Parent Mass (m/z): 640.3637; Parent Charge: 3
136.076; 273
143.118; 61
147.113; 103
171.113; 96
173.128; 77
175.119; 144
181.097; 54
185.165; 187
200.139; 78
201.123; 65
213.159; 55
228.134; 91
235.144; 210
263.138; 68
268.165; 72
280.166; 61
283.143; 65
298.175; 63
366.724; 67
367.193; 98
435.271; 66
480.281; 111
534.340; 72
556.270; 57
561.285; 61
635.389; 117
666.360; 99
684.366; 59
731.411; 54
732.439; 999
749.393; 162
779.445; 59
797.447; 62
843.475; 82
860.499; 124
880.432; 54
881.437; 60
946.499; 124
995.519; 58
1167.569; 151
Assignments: 175.119 is y1 +R, 435.271 is y3 +LF, 534.340 is y4 +V, 635.389 is y5 +T, 732.439 is y6 +P, 366.724 is y6²⁺, 860.499 is y7 +Q, 263.138 is b2 +YV, 280.166 is b5²⁺ +KPA, 731.411 is b7 +TA, 946.499 is b9 +TN, 843.475 is y7-NH3, 684.366 is b13-H2O²⁺, 235.144 is a2, 173.128 is internal TV-CO, 185.165 is internal VL-CO, 200.139 is internal NL-CO, 201.123 is internal TV, 213.159 is internal VL, 228.134 is internal NL, 298.175 is internal PTV, 556.270 is internal PATATN, 136.076 is imm(Y)
Possible peptides:
1. YVKPATATNLQPTVLFR	0.99
Calculated monoisotopic mass: 1918.0676 Da; Intensity explained: 69%; Backbone bonds with an ion: 10 of 16; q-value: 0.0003; Observed mass: 1918.069 Da

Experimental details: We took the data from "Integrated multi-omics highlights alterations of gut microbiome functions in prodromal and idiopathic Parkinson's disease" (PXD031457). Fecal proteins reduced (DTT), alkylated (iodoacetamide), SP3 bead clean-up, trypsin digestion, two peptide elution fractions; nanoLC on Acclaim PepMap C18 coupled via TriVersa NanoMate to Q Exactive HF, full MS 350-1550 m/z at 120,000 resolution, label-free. Recorded for this sample: organism: human gut metagenome; material: feces. Digestion of the proteins employed trypsin. MS/MS acquired on Q Exactive HF.